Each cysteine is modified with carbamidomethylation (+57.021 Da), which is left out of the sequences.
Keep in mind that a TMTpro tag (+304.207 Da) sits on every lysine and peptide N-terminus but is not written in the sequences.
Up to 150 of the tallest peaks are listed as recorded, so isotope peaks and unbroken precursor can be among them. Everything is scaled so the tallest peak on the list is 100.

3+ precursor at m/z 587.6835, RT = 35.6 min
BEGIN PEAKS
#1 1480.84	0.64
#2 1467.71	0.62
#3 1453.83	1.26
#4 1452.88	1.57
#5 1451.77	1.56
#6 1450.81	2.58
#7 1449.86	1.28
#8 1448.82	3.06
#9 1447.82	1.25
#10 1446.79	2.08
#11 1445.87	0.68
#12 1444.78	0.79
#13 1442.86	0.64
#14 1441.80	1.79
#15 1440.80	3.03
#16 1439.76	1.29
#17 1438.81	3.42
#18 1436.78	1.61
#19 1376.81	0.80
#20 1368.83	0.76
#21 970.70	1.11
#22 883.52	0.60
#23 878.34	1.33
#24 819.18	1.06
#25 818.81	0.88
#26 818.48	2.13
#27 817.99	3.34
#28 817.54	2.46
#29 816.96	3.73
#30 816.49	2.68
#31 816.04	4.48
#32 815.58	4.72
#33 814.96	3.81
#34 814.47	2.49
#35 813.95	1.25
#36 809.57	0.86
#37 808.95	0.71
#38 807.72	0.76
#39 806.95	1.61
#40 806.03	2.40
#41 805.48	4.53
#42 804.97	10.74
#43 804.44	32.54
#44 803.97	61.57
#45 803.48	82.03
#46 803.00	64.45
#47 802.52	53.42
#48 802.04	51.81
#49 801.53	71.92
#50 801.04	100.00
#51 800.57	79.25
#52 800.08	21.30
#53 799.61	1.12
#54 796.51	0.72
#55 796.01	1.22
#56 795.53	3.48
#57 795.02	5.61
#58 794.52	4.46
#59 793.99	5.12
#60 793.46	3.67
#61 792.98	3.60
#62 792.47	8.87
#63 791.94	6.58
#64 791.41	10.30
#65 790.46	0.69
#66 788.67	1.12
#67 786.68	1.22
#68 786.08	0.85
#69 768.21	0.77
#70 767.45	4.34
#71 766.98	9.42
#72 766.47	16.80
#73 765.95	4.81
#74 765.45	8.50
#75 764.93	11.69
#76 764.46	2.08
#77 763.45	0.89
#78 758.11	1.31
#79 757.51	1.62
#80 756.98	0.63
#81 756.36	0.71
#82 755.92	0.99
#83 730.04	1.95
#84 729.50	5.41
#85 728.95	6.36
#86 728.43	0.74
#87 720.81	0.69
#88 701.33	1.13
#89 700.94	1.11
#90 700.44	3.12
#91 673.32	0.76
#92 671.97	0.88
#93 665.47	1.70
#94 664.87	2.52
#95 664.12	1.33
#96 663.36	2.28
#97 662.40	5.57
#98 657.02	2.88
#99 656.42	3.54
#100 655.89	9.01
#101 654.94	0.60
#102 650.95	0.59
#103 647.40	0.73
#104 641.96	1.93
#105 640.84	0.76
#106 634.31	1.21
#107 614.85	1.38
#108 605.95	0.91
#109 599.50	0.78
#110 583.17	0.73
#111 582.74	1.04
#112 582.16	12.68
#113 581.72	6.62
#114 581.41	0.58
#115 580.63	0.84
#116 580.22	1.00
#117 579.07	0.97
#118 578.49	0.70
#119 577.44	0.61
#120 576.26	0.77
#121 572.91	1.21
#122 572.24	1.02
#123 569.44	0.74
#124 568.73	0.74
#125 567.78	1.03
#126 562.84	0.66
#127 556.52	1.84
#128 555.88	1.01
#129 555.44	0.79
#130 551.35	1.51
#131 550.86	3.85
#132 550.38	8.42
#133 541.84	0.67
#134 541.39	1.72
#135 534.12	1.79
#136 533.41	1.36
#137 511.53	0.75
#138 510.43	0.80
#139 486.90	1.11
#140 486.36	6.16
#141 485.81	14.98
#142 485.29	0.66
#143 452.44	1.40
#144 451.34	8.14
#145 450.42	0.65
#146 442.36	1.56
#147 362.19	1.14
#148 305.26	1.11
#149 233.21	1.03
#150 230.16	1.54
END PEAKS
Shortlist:
1) GGNEESKK - fairly confident
Formula: C57[13C]21H132N14[15N]6O24
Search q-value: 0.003
Neutral mass: 1760.029 Da
Order not fixed by the main ion series: G2-E4, S6-K7
Peak annotations: 451.34 -> y(1) | 452.44 -> y(1) isotope | 485.81 -> y(3)++ | 550.38 -> y(4)++ | 655.89 -> b(7)++ | 662.40 -> b(4) | 663.36 -> b(4) isotope | 700.44 -> y(7)++ | 791.41 -> b(5)

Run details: Sample: Macaca mulatta. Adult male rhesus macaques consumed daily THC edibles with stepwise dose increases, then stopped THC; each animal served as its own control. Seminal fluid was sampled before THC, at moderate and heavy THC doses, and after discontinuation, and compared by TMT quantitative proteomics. Sample conditions: run type: fraction series; material: seminal fluid; mixed conditions: pre-THC, moderate THC, heavy THC and post-discontinuation samples plus pooled reference. Proteins were proteolysed with trypsin. MS instrument: Orbitrap Fusion. Fragment tolerance: 0.5 m/z.